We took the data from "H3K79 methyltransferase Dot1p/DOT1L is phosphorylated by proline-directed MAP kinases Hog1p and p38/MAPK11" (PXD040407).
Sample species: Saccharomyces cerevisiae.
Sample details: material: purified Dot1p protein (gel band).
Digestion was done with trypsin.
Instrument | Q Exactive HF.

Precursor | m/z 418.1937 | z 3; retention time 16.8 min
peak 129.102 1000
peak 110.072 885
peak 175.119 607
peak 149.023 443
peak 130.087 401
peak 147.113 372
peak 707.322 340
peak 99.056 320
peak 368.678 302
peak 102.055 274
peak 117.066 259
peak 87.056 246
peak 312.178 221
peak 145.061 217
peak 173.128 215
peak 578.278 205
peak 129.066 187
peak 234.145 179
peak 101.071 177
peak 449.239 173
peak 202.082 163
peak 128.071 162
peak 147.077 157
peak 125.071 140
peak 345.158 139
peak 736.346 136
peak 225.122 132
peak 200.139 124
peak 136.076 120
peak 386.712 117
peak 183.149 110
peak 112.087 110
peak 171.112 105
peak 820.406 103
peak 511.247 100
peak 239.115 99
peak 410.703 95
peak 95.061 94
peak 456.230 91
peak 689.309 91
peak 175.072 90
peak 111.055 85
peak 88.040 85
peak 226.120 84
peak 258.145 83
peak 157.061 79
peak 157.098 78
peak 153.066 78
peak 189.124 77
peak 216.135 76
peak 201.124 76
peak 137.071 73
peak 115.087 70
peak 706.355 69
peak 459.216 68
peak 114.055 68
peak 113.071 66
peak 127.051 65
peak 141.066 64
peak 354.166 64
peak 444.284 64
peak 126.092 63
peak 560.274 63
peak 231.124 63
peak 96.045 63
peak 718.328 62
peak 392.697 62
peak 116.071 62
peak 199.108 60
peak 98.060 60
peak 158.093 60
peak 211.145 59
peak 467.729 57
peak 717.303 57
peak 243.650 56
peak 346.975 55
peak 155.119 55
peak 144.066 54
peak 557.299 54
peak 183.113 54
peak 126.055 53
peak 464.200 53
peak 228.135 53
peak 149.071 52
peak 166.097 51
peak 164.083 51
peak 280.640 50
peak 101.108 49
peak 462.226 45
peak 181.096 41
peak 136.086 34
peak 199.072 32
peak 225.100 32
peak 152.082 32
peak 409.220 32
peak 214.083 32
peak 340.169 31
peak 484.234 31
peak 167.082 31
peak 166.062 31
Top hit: GSSSNIEEHHR
Est. probability: 0.99
Competing matches: none in contention
PTMs: none
Formula: C49H77N19O20
Monoisotopic mass: 1251.5592 Da
Error: +0.0 ppm
Matched intensity: 36%
Labelled peaks: 175.119 y1, 312.178 y2, 449.239 y3, 225.122 y3++, 578.278 y4, 707.322 y5, 354.166 y5++, 820.406 y6, 410.703 y6++, 467.729 y7++, 511.247 y8++, 145.061 b2, 158.093 y1-NH3, 560.274 y4-H2O, 280.640 y4-H2O++, 689.309 y5-H2O, 345.158 y5-H2O++, 459.216 y7-NH3++, 127.051 b2-H2O, 214.083 b3-H2O, 117.066 a2, 87.056 immonium N, 102.055 immonium E, 110.072 immonium H, 112.087 immonium R-NH3